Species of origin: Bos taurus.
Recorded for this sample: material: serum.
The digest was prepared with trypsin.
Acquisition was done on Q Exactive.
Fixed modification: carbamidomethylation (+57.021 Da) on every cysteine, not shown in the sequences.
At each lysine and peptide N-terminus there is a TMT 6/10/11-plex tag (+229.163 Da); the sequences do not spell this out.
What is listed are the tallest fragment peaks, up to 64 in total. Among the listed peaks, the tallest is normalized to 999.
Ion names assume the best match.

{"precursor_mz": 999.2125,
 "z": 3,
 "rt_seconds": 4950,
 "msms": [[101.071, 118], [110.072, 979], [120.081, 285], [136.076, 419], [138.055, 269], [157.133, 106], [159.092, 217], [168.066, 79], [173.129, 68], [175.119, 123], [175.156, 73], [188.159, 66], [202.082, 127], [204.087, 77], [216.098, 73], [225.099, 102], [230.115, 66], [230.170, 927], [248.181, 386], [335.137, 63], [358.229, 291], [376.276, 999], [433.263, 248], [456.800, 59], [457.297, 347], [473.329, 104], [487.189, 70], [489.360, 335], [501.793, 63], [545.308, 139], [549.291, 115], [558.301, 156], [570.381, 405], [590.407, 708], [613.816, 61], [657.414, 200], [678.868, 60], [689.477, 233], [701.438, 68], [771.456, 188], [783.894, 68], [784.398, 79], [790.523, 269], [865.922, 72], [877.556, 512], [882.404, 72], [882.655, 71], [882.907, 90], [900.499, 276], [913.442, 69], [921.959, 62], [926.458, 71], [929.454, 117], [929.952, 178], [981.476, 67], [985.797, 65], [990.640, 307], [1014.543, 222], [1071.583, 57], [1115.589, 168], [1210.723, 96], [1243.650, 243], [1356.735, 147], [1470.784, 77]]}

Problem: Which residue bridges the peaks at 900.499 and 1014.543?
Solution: The two peaks differ by 114.044; this matches asparagine (N), residue mass 114.043.

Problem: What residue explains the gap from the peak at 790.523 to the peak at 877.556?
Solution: A gap of 87.033 fits serine (S), residue mass 87.032.

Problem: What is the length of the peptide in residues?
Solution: Residues: 23.

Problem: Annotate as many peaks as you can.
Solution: 376.276: y1 +K, 489.360: y2 +I, 590.407: y3 +T, 689.477: y4 +V, 790.523: y5 +T, 877.556: y6 +S, 990.640: y7 +L, 1210.723: y9 +GY, 358.229: b1 +Q, 457.297: b2 +V, 570.381: b3 +L, 657.414: b4 +S, 771.456: b5 +N, 900.499: b6 +E, 1014.543: b7 +N, 1115.589: b8 +T, 1243.650: b9 +Q, 1356.735: b10 +L, 1470.784: b11 +N, 202.082: internal SN, 216.098: internal NT, 230.115: internal TQ, 335.137: internal NGY, 101.071: imm(Q), 136.076: imm(Y), 230.170: whole tag

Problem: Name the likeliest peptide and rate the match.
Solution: QVLSNENTQLNSNNGYLSTVTIK (0.99)

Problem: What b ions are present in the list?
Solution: b1, b2, b3, b4, b5, b6, b7, b8, b9, b10 and b11.

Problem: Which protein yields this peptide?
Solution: Complement C3 (C3, Q2UVX4), residues 67 to 89.

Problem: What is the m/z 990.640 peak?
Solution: m/z 990.640 = y7; the last 7 residues (LSTVTIK), charge 1+.

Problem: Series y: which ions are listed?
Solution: y1, y2, y3, y4, y5, y6, y7 and y9.